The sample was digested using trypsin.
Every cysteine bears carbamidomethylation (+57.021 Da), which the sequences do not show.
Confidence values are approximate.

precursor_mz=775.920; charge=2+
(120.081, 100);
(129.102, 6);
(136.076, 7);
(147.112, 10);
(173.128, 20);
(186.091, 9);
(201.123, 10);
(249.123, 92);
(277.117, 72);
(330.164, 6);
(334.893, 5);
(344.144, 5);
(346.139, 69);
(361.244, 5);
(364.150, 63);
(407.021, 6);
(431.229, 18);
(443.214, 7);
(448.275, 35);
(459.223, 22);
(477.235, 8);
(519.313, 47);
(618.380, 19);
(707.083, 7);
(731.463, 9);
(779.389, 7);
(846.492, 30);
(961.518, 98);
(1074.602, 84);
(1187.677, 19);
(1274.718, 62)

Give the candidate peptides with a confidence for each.
FESLIDDLVASTIK, probability 0.99

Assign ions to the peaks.
  120.081 F immonium
  129.102 y1-H2O
  147.112 y1
  173.128 internal SL-CO
  201.123 internal SL
  249.123 a2
  277.117 b2
  330.164 internal ESL
  344.144 internal IDD
  346.139 b3-H2O
  361.244 y3
  364.150 b3
  443.214 internal DDLV
  448.275 y4
  459.223 b4-H2O
  477.235 b4
  519.313 y5
  618.380 y6
  731.463 y7
  846.492 y8
  961.518 y9
  1074.602 y10
  1187.677 y11
  1274.718 y12